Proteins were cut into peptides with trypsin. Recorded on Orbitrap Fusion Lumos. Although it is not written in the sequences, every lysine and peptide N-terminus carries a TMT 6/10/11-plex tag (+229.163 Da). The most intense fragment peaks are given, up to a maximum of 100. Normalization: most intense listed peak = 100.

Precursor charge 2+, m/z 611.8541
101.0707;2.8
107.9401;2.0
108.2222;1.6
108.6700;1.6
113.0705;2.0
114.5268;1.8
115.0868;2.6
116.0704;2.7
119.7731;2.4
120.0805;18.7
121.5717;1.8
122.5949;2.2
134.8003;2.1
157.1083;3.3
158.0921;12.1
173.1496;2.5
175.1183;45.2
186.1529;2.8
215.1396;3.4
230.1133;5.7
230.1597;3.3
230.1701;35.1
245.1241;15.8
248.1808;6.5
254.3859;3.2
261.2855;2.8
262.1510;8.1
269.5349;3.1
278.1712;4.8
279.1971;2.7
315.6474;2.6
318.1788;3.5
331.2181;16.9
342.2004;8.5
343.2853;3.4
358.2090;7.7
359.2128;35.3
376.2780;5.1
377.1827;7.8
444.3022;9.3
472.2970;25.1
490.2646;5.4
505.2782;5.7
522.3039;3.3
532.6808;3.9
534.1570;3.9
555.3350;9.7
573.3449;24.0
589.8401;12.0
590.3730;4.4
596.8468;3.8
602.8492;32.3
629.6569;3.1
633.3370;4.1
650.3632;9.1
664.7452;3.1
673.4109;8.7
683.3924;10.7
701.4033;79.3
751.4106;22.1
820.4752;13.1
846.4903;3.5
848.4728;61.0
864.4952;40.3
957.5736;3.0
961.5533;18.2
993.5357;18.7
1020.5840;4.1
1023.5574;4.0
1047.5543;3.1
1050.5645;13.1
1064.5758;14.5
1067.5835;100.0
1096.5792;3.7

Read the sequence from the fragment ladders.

The precursor ion (m/z 611.8541, charge 2+) has a neutral mass of 1221.694 Da.

y ions: C-terminus first, starting mass water plus a proton (19.018):
y1 175.1183: +156.1005 = R
y2 262.1510: +87.0327 = S
y4 522.3039: +260.1529 = a gap that fits F + L/I (order open)
y5 650.3632: +128.0593 = Q
y6 751.4106: +101.0474 = T
y7 864.4952: +113.0846 = L/I
From the last y ion up to MH+: 358.21 = E with the terminal +229.16

Start at 1.007 (a proton) and follow the b series from the N-terminus:
b1 359.2128: +358.2055 = E with the terminal +229.16
b2 472.2970: +113.0842 = L/I
b3 573.3449: +101.0479 = T
b4 701.4033: +128.0584 = Q
b5 848.4728: +147.0695 = F
b6 961.5533: +113.0805 = L/I
What remains between the final b ion and the whole peptide (MH+, less water)? 243.14 = a gap that fits R + S (order open)

EITQFLSR, calculated mass 1221.692 Da, is the peptide that was matched. These steps cannot tell L from I.

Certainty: 99%
Peak identities:
| m/z | ion |
|---|---|
| 701.4033 | b4 |
| 848.4728 | b5 |
| 175.1183 | y1 |
| 864.4952 | y7 |
| 359.2128 | b1 |
| 230.1701 | tag ion |
| 602.8492 | parent-18(2+) |
| 472.2970 | b2 |
| 573.3449 | b3 |
| 751.4106 | y6 |
| 120.0805 | Imm-F |
| 961.5533 | b6 |
| 331.2181 | a1 |
| 245.1241 | y2-17 |
| 820.4752 | a5 |
| 158.0921 | y1-17 |
| 683.3924 | b4-18 |
| 555.3350 | b3-18 |
| 444.3022 | a2 |
| 650.3632 | y5 |
| 673.4109 | a4 |
| 262.1510 | y2 |
| 377.1827 | int TQF |
| 358.2090 | y3-17 |
| 505.2782 | y4-17 |
| 230.1133 | int TQ |
| 490.2646 | int ITQF |
| 633.3370 | y5-17 |
| 846.4903 | y7-18 |
| 215.1396 | int IT |
| 157.1083 | y1-18 |
| 522.3039 | y4 |
| 101.0707 | Imm-Q |